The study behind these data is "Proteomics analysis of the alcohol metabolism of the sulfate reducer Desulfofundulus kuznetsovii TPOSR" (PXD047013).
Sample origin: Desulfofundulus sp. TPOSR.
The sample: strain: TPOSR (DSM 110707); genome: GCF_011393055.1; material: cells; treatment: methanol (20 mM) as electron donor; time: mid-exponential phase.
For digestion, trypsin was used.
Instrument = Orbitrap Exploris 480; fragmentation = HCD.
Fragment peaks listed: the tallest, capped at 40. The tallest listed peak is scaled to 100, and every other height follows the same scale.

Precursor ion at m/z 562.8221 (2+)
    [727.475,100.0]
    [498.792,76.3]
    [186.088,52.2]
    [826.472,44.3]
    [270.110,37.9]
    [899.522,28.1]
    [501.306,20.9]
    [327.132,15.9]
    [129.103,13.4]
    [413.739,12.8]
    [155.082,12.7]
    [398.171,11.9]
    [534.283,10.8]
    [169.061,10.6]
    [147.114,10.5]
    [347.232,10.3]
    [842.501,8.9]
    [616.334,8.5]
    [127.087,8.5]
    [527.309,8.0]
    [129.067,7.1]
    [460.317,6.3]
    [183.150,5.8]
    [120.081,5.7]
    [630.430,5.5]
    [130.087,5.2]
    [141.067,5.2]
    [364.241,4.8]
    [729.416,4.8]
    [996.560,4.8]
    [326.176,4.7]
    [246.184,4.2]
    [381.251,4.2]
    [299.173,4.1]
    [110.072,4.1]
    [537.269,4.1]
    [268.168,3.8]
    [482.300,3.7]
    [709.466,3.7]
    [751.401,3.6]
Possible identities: {"AGPGDPGLITVK": "65%", "AGPGDPGLLTVK": "35%"}
These differ only by I and L, which have the same mass.
Measured neutral mass: 1123.630 Da
Fragment matches for the leading candidate:
    [727.475,100.0] y7
    [498.792,76.3] y10++
    [186.088,52.2] unknown
    [826.472,44.3] unknown
    [270.110,37.9] int PGD
    [899.522,28.1] y9
    [501.306,20.9] unknown
    [327.132,15.9] int GPGD
    [129.103,13.4] y1-H2O
    [413.739,12.8] unknown
    [155.082,12.7] int GP
    [398.171,11.9] b5
    [534.283,10.8] unknown
    [169.061,10.6] unknown
    [147.114,10.5] y1
    [347.232,10.3] y3
    [842.501,8.9] y8
    [616.334,8.5] unknown
    [127.087,8.5] int GP-CO
    [527.309,8.0] y11++
    [129.067,7.1] b2
    [460.317,6.3] y4
    [183.150,5.8] unknown
    [120.081,5.7] unknown
    [630.430,5.5] y6
    [130.087,5.2] y1-NH3
    [141.067,5.2] unknown
    [364.241,4.8] y7++
    [729.416,4.8] unknown
    [996.560,4.8] unknown
    [326.176,4.7] unknown
    [246.184,4.2] y2
    [381.251,4.2] int PGLI
    [299.173,4.1] unknown
    [110.072,4.1] unknown
    [537.269,4.1] int PGDPGL
    [268.168,3.8] int PGL
    [482.300,3.7] int PGLIT
    [709.466,3.7] y7-H2O
    [751.401,3.6] unknown